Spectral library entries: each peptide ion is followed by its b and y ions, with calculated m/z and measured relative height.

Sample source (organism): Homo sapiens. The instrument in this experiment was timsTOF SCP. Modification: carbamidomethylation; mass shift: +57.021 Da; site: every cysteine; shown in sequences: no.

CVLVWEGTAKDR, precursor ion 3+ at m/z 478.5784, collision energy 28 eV
245.143 33 y4 2+
260.106 91 b2
290.146 21 y2
324.177 47 y6 2+
373.190 33 b3
388.698 44 y7 2+
418.241 58 y3
472.259 28 b4
481.738 91 y8 2+
489.278 19 y4
531.272 79 y9 2+
587.814 52 y10 2+
590.326 26 y5
630.308 33 b11 2+
647.347 100 y6
658.338 36 b5
776.390 70 y7
962.469 40 y8
1061.537 13 y9

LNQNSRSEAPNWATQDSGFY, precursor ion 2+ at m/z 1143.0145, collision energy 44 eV
228.134 45 b2
329.150 86 y2
386.171 97 y3
470.236 35 b4
473.203 100 y4
557.268 65 b5
588.230 74 y5
716.289 64 y6
817.336 53 y7
888.373 26 y8
929.444 13 b8
1000.481 47 b9
1211.576 12 b11
1285.548 74 y11
1468.693 13 b13

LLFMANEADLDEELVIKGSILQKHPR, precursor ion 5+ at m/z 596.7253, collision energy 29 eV
227.175 32 b2
272.172 40 y2
374.244 92 b3
389.738 100 y6 2+
409.231 25 y3
505.284 47 b4
537.326 30 y4
576.321 72 b5
582.354 48 y10 2+
638.896 78 y11 2+
665.384 8 y5
688.430 52 y12 2+
690.364 25 b6
744.972 39 y13 2+
778.468 20 y6
809.494 28 y14 2+
819.407 7 b7
978.584 8 y8
1035.606 31 y9

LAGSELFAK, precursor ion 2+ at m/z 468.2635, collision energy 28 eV
218.150 91 y2
242.150 39 b3
365.218 84 y3
458.225 53 b5
478.302 61 y4
694.377 50 y6
751.398 81 y7
822.436 100 y8

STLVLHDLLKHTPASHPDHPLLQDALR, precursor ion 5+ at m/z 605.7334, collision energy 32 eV
288.203 73 y2
302.171 76 b3
359.240 55 y3
401.239 48 b4
463.277 72 y8 2+
474.267 85 y4
531.806 37 y9 2+
602.326 100 y5
629.369 40 b11 2+
637.846 55 y11 2+
715.410 59 y6
728.420 27 b13 2+
763.938 51 b14 2+
785.410 24 y14 2+
828.494 50 y7
833.937 49 y15 2+
884.460 30 y16 2+
924.510 37 b17 2+
925.547 48 y8
992.578 19 b9
1062.605 25 y9

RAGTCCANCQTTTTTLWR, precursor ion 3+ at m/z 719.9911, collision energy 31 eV
361.198 88 y2
389.160 100 b7 2+
446.182 24 b8 2+
546.245 92 b5
640.750 95 b11 2+
676.378 53 y5
706.276 57 b6
777.313 42 b7
777.425 19 y6
878.473 93 y7
979.521 97 y8
1051.387 27 b9

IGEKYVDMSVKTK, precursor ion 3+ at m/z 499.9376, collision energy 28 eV
248.160 36 y2
300.155 23 b3
347.202 46 y6 2+
376.255 36 y3
404.715 51 y7 2+
475.324 67 y4
535.781 49 y9 2+
562.356 100 y5
591.314 39 b5
664.350 37 y11 2+
690.382 38 b6
692.861 69 y12 2+
693.396 34 y6
805.409 14 b7
808.423 21 y7
907.492 27 y8
1070.555 21 y9

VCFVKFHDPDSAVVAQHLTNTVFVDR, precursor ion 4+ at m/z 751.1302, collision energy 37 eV
260.106 91 b2
290.146 34 y2
389.214 58 y3
407.175 22 b3
506.243 17 b4
517.250 53 b8 2+
536.283 77 y4
601.320 100 y10 2+
623.290 73 b10 2+
635.351 62 y5
665.349 16 y11 2+
700.868 96 y12 2+
702.324 47 b12 2+
736.399 65 y6
750.402 65 y13 2+
751.858 49 b13 2+
781.407 75 b6
799.936 62 y14 2+
801.393 38 b14 2+
835.455 41 y15 2+
850.442 47 y7
878.971 54 y16 2+
918.465 26 b7
936.484 8 y17 2+
951.489 94 y8
985.010 39 y18 2+
1033.492 36 b8
1064.573 33 y9
1133.557 41 b20 2+
1201.632 25 y10